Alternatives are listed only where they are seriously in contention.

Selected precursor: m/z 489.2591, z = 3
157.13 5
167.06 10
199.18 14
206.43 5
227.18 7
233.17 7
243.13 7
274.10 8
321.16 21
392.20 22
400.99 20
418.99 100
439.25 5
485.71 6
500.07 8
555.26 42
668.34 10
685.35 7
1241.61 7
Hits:
1. LLLEEEAIYAC(+71.04)K (40%)
2. anything else (60%)
Marked peaks:
157.13 5 unknown
167.06 10 unknown
199.18 14 a2
206.43 5 unknown
227.18 7 b2
233.17 7 unknown
243.13 7 unknown
274.10 8 unknown
321.16 21 y2
392.20 22 y3
400.99 20 unknown
418.99 100 unknown
439.25 5 unknown
485.71 6 unknown
500.07 8 unknown
555.26 42 y4
668.34 10 y5
685.35 7 unknown
1241.61 7 unknown

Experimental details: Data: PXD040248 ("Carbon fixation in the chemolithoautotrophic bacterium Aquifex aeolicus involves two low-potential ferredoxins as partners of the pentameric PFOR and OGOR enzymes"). The sample was sourced from Aquifex aeolicus. Cleaved with trypsin. Peptides were fragmented with HCD and the spectra were recorded on Q Exactive.